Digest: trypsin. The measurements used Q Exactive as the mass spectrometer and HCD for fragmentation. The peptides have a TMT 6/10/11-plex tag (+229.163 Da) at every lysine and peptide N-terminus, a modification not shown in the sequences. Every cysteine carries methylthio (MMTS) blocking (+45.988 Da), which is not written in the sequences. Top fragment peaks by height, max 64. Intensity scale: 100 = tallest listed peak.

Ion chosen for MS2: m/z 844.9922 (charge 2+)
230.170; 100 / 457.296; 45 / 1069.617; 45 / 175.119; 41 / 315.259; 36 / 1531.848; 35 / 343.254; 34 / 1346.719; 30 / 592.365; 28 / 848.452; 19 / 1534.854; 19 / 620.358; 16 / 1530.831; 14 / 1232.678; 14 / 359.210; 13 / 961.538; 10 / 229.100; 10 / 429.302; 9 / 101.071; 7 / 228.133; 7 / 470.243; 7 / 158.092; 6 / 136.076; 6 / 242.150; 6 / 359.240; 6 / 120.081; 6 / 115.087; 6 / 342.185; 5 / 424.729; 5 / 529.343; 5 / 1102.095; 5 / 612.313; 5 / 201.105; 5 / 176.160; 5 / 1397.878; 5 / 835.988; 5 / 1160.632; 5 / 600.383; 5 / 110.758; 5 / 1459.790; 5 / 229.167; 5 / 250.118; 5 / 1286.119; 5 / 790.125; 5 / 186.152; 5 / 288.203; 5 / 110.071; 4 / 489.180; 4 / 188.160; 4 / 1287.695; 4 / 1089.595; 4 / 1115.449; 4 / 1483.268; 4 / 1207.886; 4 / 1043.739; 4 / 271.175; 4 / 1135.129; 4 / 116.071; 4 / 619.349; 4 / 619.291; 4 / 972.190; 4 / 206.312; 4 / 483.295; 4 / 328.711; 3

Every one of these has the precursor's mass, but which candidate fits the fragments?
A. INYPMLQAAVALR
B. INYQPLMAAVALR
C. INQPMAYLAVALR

Option A.

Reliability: 99%
Labelled peaks:
imm(Q): 101.071
imm(Y): 136.076
y1-NH3: 158.092
y1: 175.119
internal-PM-CO: 201.105
internal-PM: 229.100
intact tag: 230.170
internal-LQ: 242.150
y2-NH3: 271.175
y2: 288.203
a1: 315.259
internal-PML: 342.185
b1: 343.254
y3: 359.240
a2: 429.302
b2: 457.296
internal-PMLQ: 470.243
y5: 529.343
a3: 592.365
y6: 600.383
internal-PMLQAA: 612.313
b3: 620.358
parent-H2O++: 835.988
b5: 848.452
b6: 961.538
y10: 1069.617
b7: 1089.595
b8: 1160.632
y11: 1232.678
y12: 1346.719